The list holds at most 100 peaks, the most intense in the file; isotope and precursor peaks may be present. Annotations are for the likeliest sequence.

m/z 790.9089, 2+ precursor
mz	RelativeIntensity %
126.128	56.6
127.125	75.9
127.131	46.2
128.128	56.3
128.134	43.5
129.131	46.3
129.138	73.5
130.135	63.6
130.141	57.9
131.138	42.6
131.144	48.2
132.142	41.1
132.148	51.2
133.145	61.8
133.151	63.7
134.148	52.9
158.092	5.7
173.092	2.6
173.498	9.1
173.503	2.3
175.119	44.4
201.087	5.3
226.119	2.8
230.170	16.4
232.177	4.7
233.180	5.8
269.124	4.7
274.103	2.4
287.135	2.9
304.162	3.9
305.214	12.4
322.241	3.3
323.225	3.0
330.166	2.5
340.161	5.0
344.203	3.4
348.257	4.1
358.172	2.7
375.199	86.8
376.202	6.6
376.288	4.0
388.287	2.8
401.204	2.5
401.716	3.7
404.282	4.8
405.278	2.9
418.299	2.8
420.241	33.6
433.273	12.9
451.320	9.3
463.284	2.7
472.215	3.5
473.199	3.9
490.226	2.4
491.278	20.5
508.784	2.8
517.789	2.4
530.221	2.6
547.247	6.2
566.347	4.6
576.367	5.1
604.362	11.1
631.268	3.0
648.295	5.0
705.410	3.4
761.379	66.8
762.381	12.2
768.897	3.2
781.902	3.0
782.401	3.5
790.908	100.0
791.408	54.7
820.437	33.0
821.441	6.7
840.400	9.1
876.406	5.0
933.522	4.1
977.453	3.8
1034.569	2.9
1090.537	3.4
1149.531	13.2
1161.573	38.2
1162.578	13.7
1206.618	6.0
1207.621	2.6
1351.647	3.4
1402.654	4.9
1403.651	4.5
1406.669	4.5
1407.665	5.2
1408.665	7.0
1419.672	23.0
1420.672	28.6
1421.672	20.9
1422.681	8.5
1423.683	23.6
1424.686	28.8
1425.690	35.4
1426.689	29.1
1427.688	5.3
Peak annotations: 175.119 y1+ | 304.162 y2+ | 375.199 y3+ | 490.226 y4+ | 547.247 y5+ | 648.295 y6+ | 761.379 y7+ | 876.406 y8+ | 977.453 y9+ | 1090.537 y10+ | 1161.573 y11+ | 420.241 b1+ | 491.278 b2+ | 604.362 b3+ | 705.410 b4+ | 820.437 b5+ | 933.522 b6+ | 1034.569 b7+ | 1206.618 b9+ | 158.092 y1-NH3+ | 287.135 y2-NH3+ | 358.172 y3-NH3+ | 472.215 y4-H2O+ | 473.199 y4-NH3+ | 530.221 y5-NH3+ | 631.268 y6-NH3+ | 463.284 a2+ | 576.367 a3+ | 781.902 p-H2O++ | 782.401 p-NH3++ | 790.908 p++ | 173.092 internal AE-CO | 201.087 internal AE | 274.103 internal TGD | 330.166 internal LTD | 401.204 internal ALTD | 305.214 intact tag | 126.128 reporter | 127.125 reporter | 127.131 reporter | 128.128 reporter | 128.134 reporter | 129.131 reporter | 129.138 reporter | 130.135 reporter | 130.141 reporter | 131.138 reporter | 131.144 reporter | 132.142 reporter | 132.148 reporter | 133.145 reporter | 133.151 reporter | 134.148 reporter | 376.202 y3+ M+1 | 762.381 y7+ M+1 | 791.408 p++ M+1 | 821.441 b5+ M+1 | 1162.578 y11+ M+1 | 1207.621 b9+ M+1
Candidates, best first:
  (tmtpro)-DALTDLTGDAER (confidence 99%)
Molecular formula: C59[13C]7H110N16[15N]2O26 | Calculated monoisotopic mass: 1579.8014 Da | Intensity explained: 80% | Cleavages seen: 11 of 11 | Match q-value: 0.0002 | Order taken from the database: none

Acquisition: The analysed material came from Rattus norvegicus. Sample conditions: material: whole brain. Enzymatic digestion was performed using trypsin. Note that the data were acquired on Orbitrap Fusion with HCD fragmentation.